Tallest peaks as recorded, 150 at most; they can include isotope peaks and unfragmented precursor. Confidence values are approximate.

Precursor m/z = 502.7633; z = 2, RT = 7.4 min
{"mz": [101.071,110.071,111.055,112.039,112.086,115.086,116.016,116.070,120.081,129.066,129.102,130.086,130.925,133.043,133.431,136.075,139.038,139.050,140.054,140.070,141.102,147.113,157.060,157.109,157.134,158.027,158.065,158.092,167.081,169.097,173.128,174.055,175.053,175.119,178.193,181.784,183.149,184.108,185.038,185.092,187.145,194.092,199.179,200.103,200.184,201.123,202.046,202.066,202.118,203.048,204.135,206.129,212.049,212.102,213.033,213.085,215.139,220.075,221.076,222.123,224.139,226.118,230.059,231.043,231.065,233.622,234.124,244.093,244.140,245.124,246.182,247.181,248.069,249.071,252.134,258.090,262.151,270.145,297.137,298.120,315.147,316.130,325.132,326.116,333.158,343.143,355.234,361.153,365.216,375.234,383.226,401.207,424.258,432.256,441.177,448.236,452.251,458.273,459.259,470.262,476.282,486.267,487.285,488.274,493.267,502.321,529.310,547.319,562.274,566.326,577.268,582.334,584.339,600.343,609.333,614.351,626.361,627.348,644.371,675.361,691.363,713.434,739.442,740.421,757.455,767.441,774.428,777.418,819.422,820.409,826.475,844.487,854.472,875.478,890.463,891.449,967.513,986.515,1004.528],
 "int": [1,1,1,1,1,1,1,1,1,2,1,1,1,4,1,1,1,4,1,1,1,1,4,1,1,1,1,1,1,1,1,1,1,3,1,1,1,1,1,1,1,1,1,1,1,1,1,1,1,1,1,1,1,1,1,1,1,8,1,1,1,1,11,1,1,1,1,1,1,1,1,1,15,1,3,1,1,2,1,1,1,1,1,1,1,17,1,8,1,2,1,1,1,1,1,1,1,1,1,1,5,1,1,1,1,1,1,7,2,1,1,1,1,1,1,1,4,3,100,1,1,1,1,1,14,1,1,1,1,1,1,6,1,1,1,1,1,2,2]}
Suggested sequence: C[Carbamidomethyl]SLPATLSR - 0.99
Modifications: carbamidomethylation on C1
Chemical formula: C41H73N13O14S
Theoretical neutral mass: 1003.5121 Da
Cleavages seen: 8 of 8
Order not fixed by the main ion series: none
Marked peaks: 644.371 (y6); 343.143 (b3-H2O); 248.069 (b2); 757.455 (y7); 230.059 (b2-H2O); 220.075 (a2); 361.153 (b3); 547.319 (y5); 844.487 (y8); 476.282 (y4); 626.361 (y6-H2O); 133.043 (a1); 627.348 (y6-NH3); 175.119 (y1); 252.134 (internal-PAT-H2O); 270.145 (internal-PAT); 375.234 (y3); 169.097 (internal-PA); 262.151 (y2); 333.158 (a3); 249.071 (b2 M+1); 141.102 (internal-PA-CO); 383.226 (internal-LPAT); 245.124 (y2-NH3); 470.262 (internal-PATLS); 826.475 (y8-H2O); 459.259 (y4-NH3); 739.442 (y7-H2O); 529.310 (y5-H2O); 221.076 (a2 M+1); 173.128 (internal-SL-CO); 158.092 (y1-NH3); 458.273 (y4-H2O); 215.139 (internal-TL); 187.145 (internal-TL-CO); 112.086 (immonium R-NH3); 157.109 (y1-H2O); 201.123 (internal-SL); 244.140 (y2-H2O)

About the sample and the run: Protease for the digest: trypsin. The instrument was Orbitrap Fusion Lumos.